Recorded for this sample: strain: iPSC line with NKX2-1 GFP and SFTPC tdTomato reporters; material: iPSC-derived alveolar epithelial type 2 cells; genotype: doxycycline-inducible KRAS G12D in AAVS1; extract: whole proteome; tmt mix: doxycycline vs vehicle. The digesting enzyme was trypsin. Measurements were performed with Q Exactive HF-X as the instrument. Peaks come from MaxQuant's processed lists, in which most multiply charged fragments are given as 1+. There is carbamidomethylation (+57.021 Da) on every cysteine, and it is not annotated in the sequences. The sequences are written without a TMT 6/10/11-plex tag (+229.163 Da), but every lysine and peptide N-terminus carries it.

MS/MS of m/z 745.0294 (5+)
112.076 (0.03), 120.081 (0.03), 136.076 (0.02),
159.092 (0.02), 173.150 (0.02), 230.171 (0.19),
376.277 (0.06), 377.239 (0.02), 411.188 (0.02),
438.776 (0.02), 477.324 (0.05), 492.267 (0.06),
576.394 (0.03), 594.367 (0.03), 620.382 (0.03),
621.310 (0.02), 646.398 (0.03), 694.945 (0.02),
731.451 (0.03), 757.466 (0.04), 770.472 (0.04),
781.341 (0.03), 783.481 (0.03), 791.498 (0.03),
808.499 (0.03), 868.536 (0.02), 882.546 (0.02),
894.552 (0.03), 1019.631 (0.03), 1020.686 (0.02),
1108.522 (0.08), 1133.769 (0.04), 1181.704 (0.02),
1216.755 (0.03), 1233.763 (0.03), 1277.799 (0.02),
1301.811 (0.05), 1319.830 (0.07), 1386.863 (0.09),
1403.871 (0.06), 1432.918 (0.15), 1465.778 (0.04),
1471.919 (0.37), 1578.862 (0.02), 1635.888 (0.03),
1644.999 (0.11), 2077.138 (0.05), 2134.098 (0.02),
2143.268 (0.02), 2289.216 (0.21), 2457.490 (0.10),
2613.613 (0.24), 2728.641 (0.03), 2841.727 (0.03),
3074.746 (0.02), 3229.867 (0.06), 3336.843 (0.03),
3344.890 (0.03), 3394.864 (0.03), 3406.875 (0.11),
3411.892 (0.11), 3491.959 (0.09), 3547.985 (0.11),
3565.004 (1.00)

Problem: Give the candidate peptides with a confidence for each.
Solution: FDECVLDKLGWVRPDLGELSKVTK, 0.99

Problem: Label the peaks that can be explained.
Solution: {"376.277": "y1+", "477.324": "y2+", "576.394": "y3+", "1020.686": "y5+", "1133.769": "y6+", "1319.830": "y8+", "1432.918": "y9+", "1644.999": "y11+", "2143.268": "y15+", "2613.613": "y17+", "2728.641": "y18+", "2841.727": "y19+", "3229.867": "y22+", "3344.890": "y23+", "377.239": "b1+", "492.267": "b2+", "621.310": "b3+", "781.341": "b4+", "1108.522": "b7+", "1465.778": "b8+", "1578.862": "b9+", "1635.888": "b10+", "2077.138": "b13+", "2289.216": "b15+", "1301.811": "y8-H2O+", "120.081": "immonium F", "159.092": "immonium W", "230.171": "cleaved tag"}

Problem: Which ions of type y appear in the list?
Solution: y1, y2, y3, y5, y6, y8, y9, y11, y15, y17, y18, y19, y22 and y23.

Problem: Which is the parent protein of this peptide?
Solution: NADH dehydrogenase [ubiquinone] 1 alpha subcomplex subunit 8 (NDUFA8, P51970), residues 107 to 130.

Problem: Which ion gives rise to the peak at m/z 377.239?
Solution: mz=377.239; ion=b1+; description=the first residue (F), charge 1+

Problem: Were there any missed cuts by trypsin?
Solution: 2 in total, after K8 and K21.